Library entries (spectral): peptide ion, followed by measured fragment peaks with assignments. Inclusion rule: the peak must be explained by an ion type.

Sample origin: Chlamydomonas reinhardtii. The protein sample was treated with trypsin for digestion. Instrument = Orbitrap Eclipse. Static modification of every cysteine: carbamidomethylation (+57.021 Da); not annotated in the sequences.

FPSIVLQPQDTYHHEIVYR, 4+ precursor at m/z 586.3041
(175.119, 0.06) <y1>; (242.149, 0.05) <internal LQ>;
(397.245, 0.09) <internal PSIV>; (408.721, 0.06) <y6++>;
(437.251, 0.08) <y3>; (516.318, 0.09) <a5>;
(519.920, 0.26) <y12+++>; (520.254, 0.42) <y12+++ M+1>;
(526.303, 0.04) <b5-H2O>; (544.313, 0.23) <b5>;
(550.336, 0.05) <y4>; (609.307, 0.07) <y9++>;
(657.397, 0.15) <b6>; (666.821, 0.13) <y10++>;
(667.322, 0.16) <y10++ M+1>; (679.377, 0.07) <y5>;
(721.844, 0.05) <y11-H2O++>; (722.340, 0.11) <y11-NH3++>;
(742.315, 0.04) <internal PQDTYH>; (779.376, 1.00) <y12++>;
(785.455, 0.08) <b7>; (816.439, 0.09) <y6>;
(834.892, 0.12) <y13-NH3++>; (953.496, 0.10) <y7>;
(1332.635, 0.04) <y10>
Assignment confidence: 0.99

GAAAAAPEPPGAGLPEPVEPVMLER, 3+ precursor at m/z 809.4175
(169.133, 0.10) <internal PV-CO>; (175.119, 0.03) <y1>;
(197.128, 0.09) <internal PV>; (199.108, 0.13) <internal PE-CO>;
(200.103, 0.06) <b3>; (226.118, 0.04) <internal PGA>;
(227.103, 0.39) <internal PE>; (243.145, 0.04) <a4>;
(271.140, 0.13) <b4>; (304.162, 0.03) <y2>;
(314.182, 0.08) <a5>; (323.171, 0.03) <internal PPGA>;
(324.155, 0.06) <internal PEP>; (326.171, 0.13) <internal EPV>;
(342.177, 0.33) <b5>; (372.707, 0.05) <y6++>;
(380.193, 0.04) <internal PPGAG>; (385.219, 0.12) <a6>;
(395.204, 0.03) <b6-H2O>; (413.214, 0.49) <b6>;
(417.246, 0.03) <y3>; (423.224, 0.04) <internal PEPV>;
(493.277, 0.17) <internal PPGAGL>; (535.290, 0.78) <y9++>;
(548.287, 0.03) <y4>; (549.267, 0.04) <internal PEPPGA>;
(552.267, 0.05) <internal PEPVE>; (639.309, 0.11) <b8>;
(639.333, 0.03) <y11-H2O++>; (648.337, 1.00) <y11++>;
(744.407, 0.41) <y6>; (790.409, 0.05) <y24+++>;
(845.946, 0.02) <y16++>; (873.449, 0.21) <y7>;
(885.466, 0.02) <y17-H2O++>; (894.471, 0.56) <y17++>;
(961.474, 0.06) <b12>; (972.518, 0.07) <y8>;
(1007.519, 0.43) <y19++>; (1018.495, 0.37) <b13>;
(1043.037, 0.09) <y20++>; (1069.571, 0.84) <y9>;
(1103.584, 0.03) <a14>; (1113.569, 0.06) <b14-H2O>;
(1131.579, 0.80) <b14>; (1198.613, 0.08) <y10>;
(1295.666, 0.74) <y11>; (1357.674, 0.17) <b16>;
(1465.772, 0.03) <y13>
Assignment confidence: 0.99

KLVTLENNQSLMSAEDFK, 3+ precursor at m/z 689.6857
(173.128, 0.04) <internal VT-CO>; (187.144, 0.04) <internal TL-CO>;
(201.123, 0.04) <internal VT>; (215.139, 0.04) <internal TL>;
(242.186, 0.04) <b2>; (294.181, 0.28) <y2>;
(323.244, 0.05) <b3-H2O>; (341.254, 0.26) <b3>;
(357.151, 0.04) <internal NNQ>; (403.146, 0.06) <internal SAED>;
(409.208, 0.12) <y3>; (414.184, 0.04) <y7++>;
(424.292, 0.04) <b4-H2O>; (442.302, 0.10) <b4>;
(448.248, 0.05) <b8-NH3++>; (456.761, 0.12) <b8++>;
(512.277, 0.05) <b9-NH3++>; (520.791, 0.15) <b9++>;
(537.376, 0.04) <b5-H2O>; (538.251, 0.10) <y4>;
(555.301, 0.21) <b10-H2O++>; (555.386, 0.20) <b5>;
(564.306, 0.16) <b10++>; (569.266, 0.03) <y10-H2O++>;
(609.288, 0.23) <y5>; (611.843, 0.12) <b11-H2O++>;
(620.848, 0.06) <b11++>; (678.308, 0.03) <y6-H2O>;
(683.681, 0.08) <prec-H2O+++>; (684.014, 0.16) <prec-NH3+++>;
(684.429, 0.15) <b6>; (686.369, 0.04) <b12++>;
(696.320, 0.80) <y6>; (798.471, 0.10) <b7>;
(809.350, 0.05) <y7-H2O>; (827.360, 1.00) <y7>;
(912.514, 0.12) <b8>; (940.444, 0.50) <y8>;
(1009.464, 0.04) <y9-H2O>; (1027.476, 0.55) <y9>;
(1040.573, 0.08) <b9>; (1109.594, 0.12) <b10-H2O>;
(1127.604, 0.12) <b10>; (1155.535, 0.04) <y10>;
(1223.665, 0.04) <b11-NH3>; (1240.689, 0.07) <b11>
Assignment confidence: 0.99

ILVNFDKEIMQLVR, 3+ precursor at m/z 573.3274
(199.180, 0.38) <a2>; (214.119, 0.07) <internal VN>;
(227.175, 0.20) <b2>; (515.330, 0.08) <y4>;
(639.848, 0.08) <y10++>; (646.371, 0.14) <y5>;
(696.869, 0.14) <y11++>; (697.371, 0.17) <y11++ M+1>;
(737.890, 0.10) <y12-NH3++>; (746.403, 1.00) <y12++>;
(759.453, 0.13) <y6>; (802.945, 0.23) <y13++>;
(803.447, 0.31) <y13++ M+1>; (1016.593, 0.07) <y8>
Assignment confidence: 0.99